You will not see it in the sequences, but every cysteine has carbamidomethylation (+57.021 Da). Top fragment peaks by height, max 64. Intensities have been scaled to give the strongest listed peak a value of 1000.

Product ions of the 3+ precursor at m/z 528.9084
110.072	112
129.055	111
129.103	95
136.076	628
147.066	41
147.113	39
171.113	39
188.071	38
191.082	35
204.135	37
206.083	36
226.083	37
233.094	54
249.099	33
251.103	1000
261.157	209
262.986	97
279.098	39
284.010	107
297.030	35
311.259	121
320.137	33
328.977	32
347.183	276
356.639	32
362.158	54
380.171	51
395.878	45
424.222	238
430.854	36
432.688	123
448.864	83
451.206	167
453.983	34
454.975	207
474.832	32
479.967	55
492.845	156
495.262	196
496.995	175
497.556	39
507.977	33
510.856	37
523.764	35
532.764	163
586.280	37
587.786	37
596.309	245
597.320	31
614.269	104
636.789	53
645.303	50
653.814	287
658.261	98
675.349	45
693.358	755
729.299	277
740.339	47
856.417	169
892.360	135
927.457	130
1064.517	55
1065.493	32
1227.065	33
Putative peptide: N(+0.98)YNQHAYPTAYGGK (confidence 99%)
Mods: deamidation on N1
Elemental formula: C71H97N19O23
Calculated monoisotopic mass: 1583.7005 Da
Error: +1.8 ppm
Backbone bonds with an ion: 11 of 13
Protein's organism: Homo sapiens
Observed mass: 1583.703 Da
Stretches of unproven order: N1-Y2, N3-Q4
Assignments: 251.10 is a2, 693.36 is y7, 136.08 is Imm-Y, 653.81 is y12(2+), 729.30 is b6, 347.18 is y7(2+), 596.31 is y6, 424.22 is y4, 261.16 is y3, 495.26 is y5, 856.42 is y8, 451.21 is internal NQHA, 532.76 is y10(2+), 892.36 is b7, 927.46 is y9, 110.07 is Imm-H, 658.26 is b5, 129.10 is y1-18, 1064.52 is y10, 380.17 is internal NQH, 645.30 is y12-17(2+), 675.35 is y7-18, 279.10 is b2, 147.11 is y1, 587.79 is y11-18(2+), 204.14 is y2, 523.76 is y10-18(2+), 356.64 is b6-17(2+)

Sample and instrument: Sample species: Homo sapiens. Which fragmentation method? HCD.